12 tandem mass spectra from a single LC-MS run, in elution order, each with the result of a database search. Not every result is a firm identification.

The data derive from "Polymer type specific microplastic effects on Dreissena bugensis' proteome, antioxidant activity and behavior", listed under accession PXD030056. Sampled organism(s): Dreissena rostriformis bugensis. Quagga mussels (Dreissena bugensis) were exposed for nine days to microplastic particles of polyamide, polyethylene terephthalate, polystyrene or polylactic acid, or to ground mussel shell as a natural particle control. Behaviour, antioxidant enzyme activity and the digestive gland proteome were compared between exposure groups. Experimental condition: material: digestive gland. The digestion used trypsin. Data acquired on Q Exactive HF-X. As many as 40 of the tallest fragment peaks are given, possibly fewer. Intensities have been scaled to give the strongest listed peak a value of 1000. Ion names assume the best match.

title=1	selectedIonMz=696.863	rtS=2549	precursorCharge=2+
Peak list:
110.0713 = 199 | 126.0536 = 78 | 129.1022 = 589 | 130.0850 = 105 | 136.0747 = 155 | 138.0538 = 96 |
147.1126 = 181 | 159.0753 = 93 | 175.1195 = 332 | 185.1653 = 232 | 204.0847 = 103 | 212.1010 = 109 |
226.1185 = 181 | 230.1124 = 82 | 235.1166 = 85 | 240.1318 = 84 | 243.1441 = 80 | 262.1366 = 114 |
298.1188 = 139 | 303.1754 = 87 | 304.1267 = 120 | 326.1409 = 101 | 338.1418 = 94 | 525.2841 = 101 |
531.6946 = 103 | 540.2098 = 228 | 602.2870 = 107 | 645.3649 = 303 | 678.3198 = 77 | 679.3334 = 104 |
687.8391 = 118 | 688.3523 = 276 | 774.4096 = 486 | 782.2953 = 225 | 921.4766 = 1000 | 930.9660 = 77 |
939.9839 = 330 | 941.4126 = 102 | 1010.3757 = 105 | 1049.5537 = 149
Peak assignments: 175.1195 -> y1, 645.3649 -> y6, 774.4096 -> y7, 921.4766 -> y8, 1049.5537 -> y9, 525.2841 -> y9(2+), 230.1124 -> b3, 212.1010 -> b3-18, 326.1409 -> b4-18, 602.2870 -> b6-17, 688.3523 -> prec-17(2+), 159.0753 -> GT internal, 243.1441 -> NK internal
Proposed peptides:
- AGTNKFETQAGIR, probability 99%
Explained intensity: 44%; Measured neutral mass: 1391.711 Da

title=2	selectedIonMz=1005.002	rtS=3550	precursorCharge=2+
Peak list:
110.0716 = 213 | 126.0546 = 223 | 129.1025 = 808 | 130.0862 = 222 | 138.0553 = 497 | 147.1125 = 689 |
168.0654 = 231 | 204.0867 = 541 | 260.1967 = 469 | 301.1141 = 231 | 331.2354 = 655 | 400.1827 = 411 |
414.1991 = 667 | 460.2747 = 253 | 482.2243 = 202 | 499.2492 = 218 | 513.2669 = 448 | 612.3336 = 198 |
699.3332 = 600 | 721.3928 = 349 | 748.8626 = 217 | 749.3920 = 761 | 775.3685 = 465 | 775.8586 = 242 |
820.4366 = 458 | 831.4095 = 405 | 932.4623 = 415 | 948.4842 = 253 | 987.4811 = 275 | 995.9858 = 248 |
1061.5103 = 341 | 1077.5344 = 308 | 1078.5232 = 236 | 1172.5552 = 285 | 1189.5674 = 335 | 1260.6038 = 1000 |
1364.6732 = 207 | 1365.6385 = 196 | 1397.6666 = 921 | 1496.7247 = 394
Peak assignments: 147.1125 -> y1, 260.1967 -> y2, 331.2354 -> y3, 460.2747 -> y4, 932.4623 -> y9, 1061.5103 -> y10, 1189.5674 -> y11, 1260.6038 -> y12, 1397.6666 -> y13, 699.3332 -> y13(2+), 1496.7247 -> y14, 748.8626 -> y14(2+), 414.1991 -> b4, 513.2669 -> b5, 612.3336 -> b6, 749.3920 -> b7, 820.4366 -> b8, 948.4842 -> b9, 1077.5344 -> b10, 775.3685 -> b15(2+), 129.1025 -> y1-18, 130.0862 -> y1-17, 1172.5552 -> y11-17, 721.3928 -> a7, 995.9858 -> prec-18(2+), 301.1141 -> AND internal, 400.1827 -> ANDV internal, 110.0716 -> H immonium
Proposed peptides:
- IANDVVHAQESGE(+14.02)NAEAIK, probability 75%
- something unlisted, probability 25%
Measured neutral mass: 2007.989 Da

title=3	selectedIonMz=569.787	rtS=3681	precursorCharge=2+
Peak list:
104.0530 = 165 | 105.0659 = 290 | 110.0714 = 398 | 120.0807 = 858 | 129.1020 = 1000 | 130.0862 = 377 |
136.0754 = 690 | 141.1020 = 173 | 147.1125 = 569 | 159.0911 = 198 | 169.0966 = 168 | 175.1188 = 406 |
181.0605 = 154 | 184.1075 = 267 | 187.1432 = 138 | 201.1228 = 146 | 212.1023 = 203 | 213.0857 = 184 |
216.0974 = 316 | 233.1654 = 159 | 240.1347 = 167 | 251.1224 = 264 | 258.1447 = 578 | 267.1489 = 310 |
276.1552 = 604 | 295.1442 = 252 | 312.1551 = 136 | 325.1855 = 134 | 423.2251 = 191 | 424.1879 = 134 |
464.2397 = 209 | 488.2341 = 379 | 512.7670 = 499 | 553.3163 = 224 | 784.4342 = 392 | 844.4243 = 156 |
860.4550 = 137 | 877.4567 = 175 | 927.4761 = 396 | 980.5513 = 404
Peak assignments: 147.1125 -> y1, 276.1552 -> y2, 488.2341 -> y4, 927.4761 -> y8, 464.2397 -> y8(2+), 512.7670 -> y9(2+), 212.1023 -> b2, 129.1020 -> y1-18, 130.0862 -> y1-17, 258.1447 -> y2-18, 184.1075 -> a2, 312.1551 -> PDV internal
Proposed peptides:
- NPPDVKPDEK, probability 99%
Explained intensity: 41%; Measured neutral mass: 1137.559 Da

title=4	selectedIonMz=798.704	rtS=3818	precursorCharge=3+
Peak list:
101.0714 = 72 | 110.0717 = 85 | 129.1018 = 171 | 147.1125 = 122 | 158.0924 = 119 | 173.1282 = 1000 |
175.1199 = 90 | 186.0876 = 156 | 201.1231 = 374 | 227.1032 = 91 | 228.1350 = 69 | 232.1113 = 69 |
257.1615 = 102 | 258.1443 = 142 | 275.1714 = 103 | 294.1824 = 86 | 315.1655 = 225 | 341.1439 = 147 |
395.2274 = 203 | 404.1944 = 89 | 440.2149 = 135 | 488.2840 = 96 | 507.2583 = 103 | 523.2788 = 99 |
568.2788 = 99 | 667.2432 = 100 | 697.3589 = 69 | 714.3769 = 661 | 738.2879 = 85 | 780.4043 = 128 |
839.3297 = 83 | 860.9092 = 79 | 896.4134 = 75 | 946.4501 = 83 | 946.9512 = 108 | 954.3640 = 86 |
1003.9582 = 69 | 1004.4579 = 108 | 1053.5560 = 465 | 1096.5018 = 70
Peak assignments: 147.1125 -> y1, 275.1714 -> y2, 488.2840 -> y4, 714.3769 -> y6, 1053.5560 -> y9, 946.4501 -> y17(2+), 1003.9582 -> y18(2+), 1096.5018 -> y20(2+), 201.1231 -> b2, 315.1655 -> b3, 129.1018 -> y1-18, 257.1615 -> y2-18, 258.1443 -> y2-17, 697.3589 -> y6-17, 173.1282 -> a2, 158.0924 -> NA-28 internal, 186.0876 -> NA internal, 227.1032 -> PE internal, 228.1350 -> LN internal, 341.1439 -> PEN internal, 440.2149 -> PENV internal, 101.0714 -> Q immonium, 110.0717 -> H immonium, 946.9512 -> y17(2+) iso1, 1004.4579 -> y18(2+) iso1
Proposed peptides:
- SLNADTAGDDNHQPEIPENVQK via the M+2 peak, probability 85%
- something unlisted, probability 15%
Explained intensity: 77%; Measured neutral mass: 2393.090 Da (M+2 peak)

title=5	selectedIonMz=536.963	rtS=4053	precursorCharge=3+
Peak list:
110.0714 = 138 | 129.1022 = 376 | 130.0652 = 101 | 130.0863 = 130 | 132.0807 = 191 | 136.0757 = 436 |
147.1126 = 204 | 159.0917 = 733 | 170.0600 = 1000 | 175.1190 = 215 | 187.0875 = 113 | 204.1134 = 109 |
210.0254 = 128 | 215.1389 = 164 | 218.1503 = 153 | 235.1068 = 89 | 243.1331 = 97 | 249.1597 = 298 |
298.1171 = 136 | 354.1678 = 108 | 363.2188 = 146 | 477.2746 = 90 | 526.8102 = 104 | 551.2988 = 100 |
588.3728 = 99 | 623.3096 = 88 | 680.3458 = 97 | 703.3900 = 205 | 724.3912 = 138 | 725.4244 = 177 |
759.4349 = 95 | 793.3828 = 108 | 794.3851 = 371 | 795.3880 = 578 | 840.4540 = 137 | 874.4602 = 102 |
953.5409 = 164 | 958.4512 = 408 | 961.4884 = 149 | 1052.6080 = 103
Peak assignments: no ion series assigned
Proposed peptides: unassigned
Measured neutral mass: 1607.867 Da

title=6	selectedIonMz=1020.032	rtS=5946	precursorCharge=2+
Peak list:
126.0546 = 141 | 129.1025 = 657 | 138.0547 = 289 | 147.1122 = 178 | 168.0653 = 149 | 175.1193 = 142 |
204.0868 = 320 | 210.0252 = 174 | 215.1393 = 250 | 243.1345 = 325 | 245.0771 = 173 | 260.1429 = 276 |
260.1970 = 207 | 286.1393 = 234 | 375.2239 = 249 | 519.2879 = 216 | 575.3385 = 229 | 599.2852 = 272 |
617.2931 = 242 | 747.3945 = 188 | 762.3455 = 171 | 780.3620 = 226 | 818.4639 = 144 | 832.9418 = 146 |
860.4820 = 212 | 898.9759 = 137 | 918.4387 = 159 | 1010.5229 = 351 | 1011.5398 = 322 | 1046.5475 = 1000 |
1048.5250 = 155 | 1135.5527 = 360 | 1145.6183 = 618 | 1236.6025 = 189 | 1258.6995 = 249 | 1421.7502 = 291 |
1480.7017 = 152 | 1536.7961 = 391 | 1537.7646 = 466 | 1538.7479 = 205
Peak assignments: 147.1122 -> y1, 519.2879 -> y4, 747.3945 -> y6, 860.4820 -> y7, 1046.5475 -> y9, 1145.6183 -> y10, 1258.6995 -> y11, 1421.7502 -> y12, 1536.7961 -> y13, 832.9418 -> y14(2+), 243.1345 -> b2, 617.2931 -> b5, 780.3620 -> b6, 129.1025 -> y1-18, 599.2852 -> b5-18, 762.3455 -> b6-18, 215.1393 -> a2, 1010.5229 -> prec-18(2+), 260.1429 -> MK internal, 286.1393 -> VGE internal
Proposed peptides:
- ELMKDYLVGEIVESERK via the M+1 peak, probability 99%
Explained intensity: 60%; Measured neutral mass: 2038.049 Da (M+1 peak)

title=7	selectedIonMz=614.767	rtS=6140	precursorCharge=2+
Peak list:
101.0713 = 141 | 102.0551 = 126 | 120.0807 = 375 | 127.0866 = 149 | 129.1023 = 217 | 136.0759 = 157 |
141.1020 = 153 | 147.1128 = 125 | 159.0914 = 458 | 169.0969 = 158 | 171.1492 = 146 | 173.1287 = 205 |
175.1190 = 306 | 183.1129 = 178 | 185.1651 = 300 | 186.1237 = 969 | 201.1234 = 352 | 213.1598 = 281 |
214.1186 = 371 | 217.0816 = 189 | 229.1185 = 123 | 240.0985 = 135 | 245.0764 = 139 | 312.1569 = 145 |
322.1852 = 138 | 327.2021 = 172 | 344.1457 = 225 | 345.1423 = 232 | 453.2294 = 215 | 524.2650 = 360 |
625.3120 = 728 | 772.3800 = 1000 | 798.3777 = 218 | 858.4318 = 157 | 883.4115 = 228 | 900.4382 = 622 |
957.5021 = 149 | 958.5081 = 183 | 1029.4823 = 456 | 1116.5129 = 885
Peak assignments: 147.1128 -> y1, 798.3777 -> y7, 245.0764 -> b2, 129.1023 -> y1-18, 102.0551 -> a1, 217.0816 -> a2, 101.0713 -> Q immonium, 120.0807 -> F immonium, 159.0914 -> W immonium
Proposed peptides:
- EDWGDQGFFK, probability 50%
- something unlisted, probability 50%
Measured neutral mass: 1227.519 Da

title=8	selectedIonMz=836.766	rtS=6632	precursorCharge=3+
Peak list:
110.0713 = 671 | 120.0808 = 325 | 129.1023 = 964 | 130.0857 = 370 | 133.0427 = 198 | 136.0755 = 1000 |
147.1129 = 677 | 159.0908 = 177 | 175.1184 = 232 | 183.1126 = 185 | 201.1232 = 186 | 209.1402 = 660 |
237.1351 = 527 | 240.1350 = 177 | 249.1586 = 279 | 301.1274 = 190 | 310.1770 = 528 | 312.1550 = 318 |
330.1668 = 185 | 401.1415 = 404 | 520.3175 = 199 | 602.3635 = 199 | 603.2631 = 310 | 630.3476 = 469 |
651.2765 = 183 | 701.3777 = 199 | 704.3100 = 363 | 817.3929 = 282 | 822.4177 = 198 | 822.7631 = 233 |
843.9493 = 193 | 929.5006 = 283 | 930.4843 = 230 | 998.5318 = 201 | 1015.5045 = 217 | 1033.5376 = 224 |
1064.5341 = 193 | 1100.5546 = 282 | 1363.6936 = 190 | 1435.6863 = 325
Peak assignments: 147.1129 -> y1, 310.1770 -> y2, 929.5006 -> y16(2+), 401.1415 -> b4, 651.2765 -> b6, 704.3100 -> b12(2+), 1064.5341 -> b19(2+), 129.1023 -> y1-18, 130.0857 -> y1-17, 312.1550 -> LDT-18 internal, 330.1668 -> LDT internal, 110.0713 -> H immonium, 136.0755 -> Y immonium
Proposed peptides:
- (+43.01)-GENGLHYTYLDTVGRPVIVAYK, probability 40%
- something unlisted, probability 60%
Measured neutral mass: 2507.276 Da

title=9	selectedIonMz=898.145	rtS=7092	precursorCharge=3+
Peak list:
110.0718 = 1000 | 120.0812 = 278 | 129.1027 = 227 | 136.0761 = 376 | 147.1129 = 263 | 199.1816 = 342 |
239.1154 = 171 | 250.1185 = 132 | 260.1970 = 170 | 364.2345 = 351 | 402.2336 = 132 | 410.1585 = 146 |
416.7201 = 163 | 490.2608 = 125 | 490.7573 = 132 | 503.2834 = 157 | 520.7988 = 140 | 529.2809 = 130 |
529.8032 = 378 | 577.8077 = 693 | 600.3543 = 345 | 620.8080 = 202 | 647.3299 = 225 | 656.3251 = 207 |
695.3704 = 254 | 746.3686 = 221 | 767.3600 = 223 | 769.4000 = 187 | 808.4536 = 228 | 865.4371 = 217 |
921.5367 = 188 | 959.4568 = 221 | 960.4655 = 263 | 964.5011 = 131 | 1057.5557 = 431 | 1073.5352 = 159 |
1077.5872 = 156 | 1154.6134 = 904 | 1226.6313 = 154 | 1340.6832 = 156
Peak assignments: 147.1129 -> y1, 260.1970 -> y2, 503.2834 -> y4, 364.2345 -> b3, 695.3704 -> b6, 808.4536 -> b7, 921.5367 -> b8, 529.8032 -> b9(2+), 769.4000 -> b13(2+), 129.1027 -> y1-18, 520.7988 -> b9-18(2+), 199.1816 -> a2, 110.0718 -> H immonium, 120.0812 -> F immonium
Proposed peptides:
- IIHTTEILHFFNAPPTITE(+14.02)DQIK, probability 35%
- something unlisted, probability 65%
Measured neutral mass: 2691.413 Da

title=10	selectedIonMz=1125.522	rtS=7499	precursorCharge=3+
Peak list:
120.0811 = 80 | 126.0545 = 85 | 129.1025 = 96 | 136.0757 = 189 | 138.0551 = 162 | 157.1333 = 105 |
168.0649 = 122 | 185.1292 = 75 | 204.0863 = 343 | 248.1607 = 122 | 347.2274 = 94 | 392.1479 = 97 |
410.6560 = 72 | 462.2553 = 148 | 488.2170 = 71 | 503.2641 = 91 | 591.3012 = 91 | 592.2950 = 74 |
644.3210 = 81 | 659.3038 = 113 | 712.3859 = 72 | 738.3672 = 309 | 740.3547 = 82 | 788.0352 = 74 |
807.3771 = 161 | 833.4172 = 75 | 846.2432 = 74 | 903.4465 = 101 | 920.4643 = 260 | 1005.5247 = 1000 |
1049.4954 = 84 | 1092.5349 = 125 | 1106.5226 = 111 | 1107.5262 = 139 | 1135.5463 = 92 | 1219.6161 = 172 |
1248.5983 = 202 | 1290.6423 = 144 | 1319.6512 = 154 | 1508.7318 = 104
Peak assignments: 248.1607 -> y2, 347.2274 -> y3, 462.2553 -> y4, 591.3012 -> y5, 738.3672 -> y6, 1005.5247 -> y9, 503.2641 -> y9(2+), 1248.5983 -> y11, 1319.6512 -> y12, 644.3210 -> b6, 807.3771 -> b7, 920.4643 -> b8, 1049.4954 -> b9, 1106.5226 -> b10, 1219.6161 -> b11, 1290.6423 -> b12, 129.1025 -> y1-18, 903.4465 -> b8-17, 157.1333 -> IA-28 internal, 185.1292 -> IA internal, 392.1479 -> FED internal, 659.3038 -> PGIFED internal, 120.0811 -> F immonium, 136.0757 -> Y immonium, 1107.5262 -> b10 iso1
Proposed peptides:
- KSNGAWYIEGIASSGGDC(+57.02)AQANEPGIFEDVTK via the M+3 peak, probability 85%
- something unlisted, probability 15%
Explained intensity: 72%; Measured neutral mass: 3373.544 Da (M+3 peak)

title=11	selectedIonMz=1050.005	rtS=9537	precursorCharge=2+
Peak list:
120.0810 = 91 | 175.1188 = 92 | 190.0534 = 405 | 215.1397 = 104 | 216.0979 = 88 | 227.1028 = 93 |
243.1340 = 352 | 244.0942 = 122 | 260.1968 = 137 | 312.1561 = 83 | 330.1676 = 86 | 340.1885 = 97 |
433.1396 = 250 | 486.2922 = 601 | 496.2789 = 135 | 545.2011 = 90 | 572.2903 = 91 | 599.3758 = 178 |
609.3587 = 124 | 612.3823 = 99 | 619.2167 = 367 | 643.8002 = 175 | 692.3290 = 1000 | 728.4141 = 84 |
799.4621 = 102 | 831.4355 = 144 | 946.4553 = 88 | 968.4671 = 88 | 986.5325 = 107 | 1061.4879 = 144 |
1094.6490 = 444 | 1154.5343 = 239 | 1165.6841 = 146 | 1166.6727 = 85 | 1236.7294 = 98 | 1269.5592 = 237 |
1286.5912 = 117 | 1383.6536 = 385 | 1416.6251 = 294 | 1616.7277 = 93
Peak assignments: 175.1188 -> y1, 831.4355 -> y8, 946.4553 -> y9, 1061.4879 -> y10, 1286.5912 -> y12, 643.8002 -> y12(2+), 1383.6536 -> y13, 692.3290 -> y13(2+), 1269.5592 -> y12-17
Proposed peptides:
- VSETAVEPPQDDTGSINSPR, probability 85%
- something unlisted, probability 15%
Explained intensity: 31%; Measured neutral mass: 2097.995 Da

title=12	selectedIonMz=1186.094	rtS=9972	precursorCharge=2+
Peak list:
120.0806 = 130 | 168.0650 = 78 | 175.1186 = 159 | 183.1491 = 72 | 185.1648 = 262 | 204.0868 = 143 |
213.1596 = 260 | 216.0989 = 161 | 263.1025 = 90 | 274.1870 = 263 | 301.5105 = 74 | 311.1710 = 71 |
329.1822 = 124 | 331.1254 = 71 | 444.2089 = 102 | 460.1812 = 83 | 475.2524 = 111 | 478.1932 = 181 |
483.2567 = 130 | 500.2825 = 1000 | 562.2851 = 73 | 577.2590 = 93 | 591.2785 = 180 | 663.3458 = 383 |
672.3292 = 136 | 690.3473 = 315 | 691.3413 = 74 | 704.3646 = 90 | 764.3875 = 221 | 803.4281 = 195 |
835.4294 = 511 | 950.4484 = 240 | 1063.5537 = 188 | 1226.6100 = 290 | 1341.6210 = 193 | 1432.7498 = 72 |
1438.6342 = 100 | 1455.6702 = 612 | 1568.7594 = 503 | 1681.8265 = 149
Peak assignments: no ion series assigned
Proposed peptides: not identified
Measured neutral mass: 2370.173 Da